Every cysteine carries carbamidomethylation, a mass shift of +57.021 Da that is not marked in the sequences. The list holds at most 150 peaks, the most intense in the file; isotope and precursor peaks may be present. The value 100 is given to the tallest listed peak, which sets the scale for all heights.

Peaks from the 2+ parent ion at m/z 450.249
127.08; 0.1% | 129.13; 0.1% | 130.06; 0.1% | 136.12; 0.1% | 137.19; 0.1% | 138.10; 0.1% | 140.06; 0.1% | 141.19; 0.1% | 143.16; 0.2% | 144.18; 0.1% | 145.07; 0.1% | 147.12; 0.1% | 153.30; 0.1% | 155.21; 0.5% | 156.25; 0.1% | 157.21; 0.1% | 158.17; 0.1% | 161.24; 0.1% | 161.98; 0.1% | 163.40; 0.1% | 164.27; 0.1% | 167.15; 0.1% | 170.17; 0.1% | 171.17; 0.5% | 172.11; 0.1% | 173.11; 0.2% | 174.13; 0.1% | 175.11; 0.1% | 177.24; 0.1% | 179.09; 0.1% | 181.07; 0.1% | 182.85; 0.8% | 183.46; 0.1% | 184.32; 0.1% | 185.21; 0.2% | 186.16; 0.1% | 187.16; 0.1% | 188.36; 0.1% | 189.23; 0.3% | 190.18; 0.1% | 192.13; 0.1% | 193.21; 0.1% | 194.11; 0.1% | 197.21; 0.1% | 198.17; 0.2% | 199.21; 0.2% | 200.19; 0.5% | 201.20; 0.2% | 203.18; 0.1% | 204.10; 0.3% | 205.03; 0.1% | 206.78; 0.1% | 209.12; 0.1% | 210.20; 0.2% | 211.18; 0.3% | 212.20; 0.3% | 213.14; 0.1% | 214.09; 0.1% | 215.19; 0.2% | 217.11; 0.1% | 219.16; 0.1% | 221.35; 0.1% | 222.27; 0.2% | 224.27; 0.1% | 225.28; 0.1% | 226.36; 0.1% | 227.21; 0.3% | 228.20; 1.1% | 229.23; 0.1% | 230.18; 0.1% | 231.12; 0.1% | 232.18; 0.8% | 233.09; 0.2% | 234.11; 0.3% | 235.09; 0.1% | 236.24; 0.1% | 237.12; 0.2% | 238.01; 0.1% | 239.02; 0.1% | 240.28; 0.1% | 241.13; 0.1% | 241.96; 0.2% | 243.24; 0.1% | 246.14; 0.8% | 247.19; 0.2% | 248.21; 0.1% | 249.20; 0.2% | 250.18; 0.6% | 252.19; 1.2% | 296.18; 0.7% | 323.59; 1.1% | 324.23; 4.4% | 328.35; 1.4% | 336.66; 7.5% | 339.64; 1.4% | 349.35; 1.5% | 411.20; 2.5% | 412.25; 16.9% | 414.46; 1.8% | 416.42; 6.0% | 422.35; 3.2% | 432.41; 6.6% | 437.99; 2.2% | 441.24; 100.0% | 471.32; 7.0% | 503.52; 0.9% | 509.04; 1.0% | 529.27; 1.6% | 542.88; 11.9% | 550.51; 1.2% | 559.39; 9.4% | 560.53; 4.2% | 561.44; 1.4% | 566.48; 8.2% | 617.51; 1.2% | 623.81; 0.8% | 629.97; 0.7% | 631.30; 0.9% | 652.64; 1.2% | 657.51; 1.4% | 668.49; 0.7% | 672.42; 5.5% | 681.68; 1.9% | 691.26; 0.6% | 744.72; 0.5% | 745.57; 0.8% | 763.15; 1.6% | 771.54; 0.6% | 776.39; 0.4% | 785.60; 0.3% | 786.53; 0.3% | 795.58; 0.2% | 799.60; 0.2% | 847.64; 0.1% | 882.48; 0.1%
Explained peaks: y3 +CPK(+8.01) (412.25) | y4 +F (559.39) | y5 +L (672.42) | y5^2 (336.66) | b3-17 (324.23) | b4-17 (471.32) | parent-18^2 (441.24) | y4+i (560.53)
Sequence: QVLFCPK(+8.01) (very strong, 98%)
Formula: C35[13C]6H66N8[15N]2O10S
Calculated mass: 898.4826 Da
Share of listed intensity explained: 65%
Protein: Uncharacterized peptidase SAV1708 (SAV1708, Q99TF5)
Order taken from the database: Q1-V2, C5-K7

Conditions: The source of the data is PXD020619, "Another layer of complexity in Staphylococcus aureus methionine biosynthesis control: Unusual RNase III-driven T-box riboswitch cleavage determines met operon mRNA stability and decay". Sample: Staphylococcus aureus subsp. aureus str. Newman. Peptides were produced with trypsin as the protease. The fragment scans are low resolution (about ±0.5 m/z).